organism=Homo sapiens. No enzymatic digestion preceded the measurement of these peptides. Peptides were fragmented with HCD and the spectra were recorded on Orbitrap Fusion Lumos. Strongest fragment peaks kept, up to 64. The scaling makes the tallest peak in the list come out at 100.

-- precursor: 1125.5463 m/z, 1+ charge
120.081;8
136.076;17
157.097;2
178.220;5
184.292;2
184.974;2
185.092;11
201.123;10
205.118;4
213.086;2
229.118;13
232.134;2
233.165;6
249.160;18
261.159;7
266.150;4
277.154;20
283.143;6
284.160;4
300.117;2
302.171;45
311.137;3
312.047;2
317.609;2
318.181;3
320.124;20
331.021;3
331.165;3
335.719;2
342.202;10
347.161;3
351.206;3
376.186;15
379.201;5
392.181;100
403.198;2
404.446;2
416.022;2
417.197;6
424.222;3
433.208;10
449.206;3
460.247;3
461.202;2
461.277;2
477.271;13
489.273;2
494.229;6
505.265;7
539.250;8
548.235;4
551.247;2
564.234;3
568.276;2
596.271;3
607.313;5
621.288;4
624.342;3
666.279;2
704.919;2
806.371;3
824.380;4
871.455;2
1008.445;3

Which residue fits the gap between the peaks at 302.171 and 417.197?
Peak-to-peak difference 115.026; matches aspartate (D), residue mass 115.027.

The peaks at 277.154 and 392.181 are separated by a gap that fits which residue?
The distance between the peaks is 115.027, which fits the residue mass of aspartate (D), 115.027.

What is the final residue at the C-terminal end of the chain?
V (valine).

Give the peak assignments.
205.118 [y2 +SV] | 302.171 [y3 +P] | 417.197 [y4 +D] | 621.288 [y6 +FG] | 277.154 [b2 +YL] | 392.181 [b3 +D] | 505.265 [b4 +L] | 824.380 [b7 +FGD] | 284.160 [y3-H2O] | 806.371 [b7-H2O] | 249.160 [a2] | 477.271 [a4] | 157.097 [int(PS-CO)] | 185.092 [int(PS)] | 201.123 [int(LD-CO)] | 213.086 [int(DP)] | 229.118 [int(LD)] | 233.165 [int(LF-CO)] | 261.159 [int(LF)] | 300.117 [int(DPS)] | 318.181 [int(LFG)] | 320.124 [int(FGD)] | 342.202 [int(LDL)] | 376.186 [int(DLF)] | 433.208 [int(DLFG)] | 489.273 [int(LDLF)] | 120.081 [immonium F] | 136.076 [immonium Y]

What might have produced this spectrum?
YLDLFGDPSV
How sure: 0.99
Next best: none close

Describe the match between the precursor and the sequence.
0.0 ppm, based on a calculated m/z of 1125.5463.